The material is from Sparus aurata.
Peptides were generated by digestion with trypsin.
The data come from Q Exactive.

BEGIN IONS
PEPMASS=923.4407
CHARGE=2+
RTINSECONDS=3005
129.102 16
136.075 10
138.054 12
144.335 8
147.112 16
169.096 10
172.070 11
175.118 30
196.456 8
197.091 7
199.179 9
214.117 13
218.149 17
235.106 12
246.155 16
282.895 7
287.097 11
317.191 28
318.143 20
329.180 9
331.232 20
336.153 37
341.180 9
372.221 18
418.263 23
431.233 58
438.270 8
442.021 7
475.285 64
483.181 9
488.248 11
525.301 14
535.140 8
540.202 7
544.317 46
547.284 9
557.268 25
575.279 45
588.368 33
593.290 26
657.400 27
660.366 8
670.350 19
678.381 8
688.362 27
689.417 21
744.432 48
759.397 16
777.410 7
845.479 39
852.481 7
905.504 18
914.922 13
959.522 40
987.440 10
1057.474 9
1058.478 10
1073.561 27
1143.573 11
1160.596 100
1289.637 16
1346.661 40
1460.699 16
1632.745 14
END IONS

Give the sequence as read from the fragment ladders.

Since the precursor at m/z 923.4407 has charge 2+, its neutral mass is 1844.867 Da.

Stepping through the y ions from the C-terminus, beginning from water plus a proton (19.018):
y1 175.118: +156.100 = R
y2 246.155: +71.037 = A
y3 317.191: +71.036 = A
y4 431.233: +114.042 = N
y5 544.317: +113.084 = L/I
y6 657.400: +113.083 = L/I
y7 744.432: +87.032 = S
y8 845.479: +101.047 = T
y9 959.522: +114.043 = N
y10 1073.561: +114.039 = N
y11 1160.596: +87.035 = S
y12 1289.637: +129.041 = E
y13 1346.661: +57.024 = G
y14 1460.699: +114.038 = N
y16 1632.745: +172.046 = a gap that may be D + G (this step gives no order)
Going from the last y ion to the whole peptide (MH+): 213.13 = a gap that may be G + R, or N + V (this step gives no order)

From these steps alone: (213.13 Da)(172.046 Da)NGESNNTSLLNAAR. L stands for leucine or isoleucine, which have the same mass.

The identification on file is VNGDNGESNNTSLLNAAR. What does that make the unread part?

VN accounts for the 213.13 gap (calc. 213.111).
GD accounts for the 172.046 gap (calc. 172.048).
Peptide mass: 1844.861 Da (calculated).

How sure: 99%
Fragment annotation: 175.118: y1, 246.155: y2, 317.191: y3, 431.233: y4, 544.317: y5, 657.400: y6, 744.432: y7, 845.479: y8, 959.522: y9, 1073.561: y10, 1160.596: y11, 1289.637: y12, 1346.661: y13, 1460.699: y14, 1632.745: y16, 214.117: b2, 1143.573: y11-NH3, 197.091: b2-NH3, 483.181: b5-NH3, 540.202: b6-NH3, 914.922: p-NH3^2, 172.070: int. NG, 287.097: int. NGD